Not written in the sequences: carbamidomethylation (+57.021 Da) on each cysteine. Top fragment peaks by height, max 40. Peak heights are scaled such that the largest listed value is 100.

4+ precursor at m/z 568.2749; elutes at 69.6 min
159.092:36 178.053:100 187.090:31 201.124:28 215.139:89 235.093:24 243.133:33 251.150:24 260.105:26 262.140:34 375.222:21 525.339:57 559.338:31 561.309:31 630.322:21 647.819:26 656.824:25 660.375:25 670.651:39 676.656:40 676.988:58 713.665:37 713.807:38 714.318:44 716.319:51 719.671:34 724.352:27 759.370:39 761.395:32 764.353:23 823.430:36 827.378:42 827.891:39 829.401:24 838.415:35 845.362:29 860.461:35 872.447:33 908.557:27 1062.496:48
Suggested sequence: LESELDRDIHTDDEVQLDK, probable
Modified residues: none; Formula: C94H152N26O39; Bond coverage: 6 of 18; Species: Nematostella vectensis; Neutral mass: 2269.070 Da; Residues whose order the peaks leave open: S3-D8, I9-H10, T11-Q16, D18-K19
Assignments:
159.092 36 unknown
178.053 100 unknown
187.090 31 unknown
201.124 28 unknown
215.139 89 a2
235.093 24 unknown
243.133 33 b2
251.150 24 unknown
260.105 26 unknown
262.140 34 y2
375.222 21 y3
525.339 57 unknown
559.338 31 unknown
561.309 31 unknown
630.322 21 unknown
647.819 26 y11-H2O 2+
656.824 25 y11 2+
660.375 25 unknown
670.651 39 unknown
676.656 40 y17 3+
676.988 58 y17 3+ isotope
713.665 37 unknown
713.807 38 unknown
714.318 44 unknown
716.319 51 unknown
719.671 34 y18 3+
724.352 27 unknown
759.370 39 unknown
761.395 32 unknown
764.353 23 unknown
823.430 36 unknown
827.378 42 unknown
827.891 39 unknown
829.401 24 y7-NH3
838.415 35 unknown
845.362 29 unknown
860.461 35 unknown
872.447 33 unknown
908.557 27 unknown
1062.496 48 y9

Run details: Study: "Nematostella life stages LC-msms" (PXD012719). The sample under study is from Nematostella vectensis. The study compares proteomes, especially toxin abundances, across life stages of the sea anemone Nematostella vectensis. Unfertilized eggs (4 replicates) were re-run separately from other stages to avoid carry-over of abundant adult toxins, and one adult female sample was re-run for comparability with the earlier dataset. The sample was digested using trypsin. The spectra come from Q Exactive, and fragmentation was by HCD.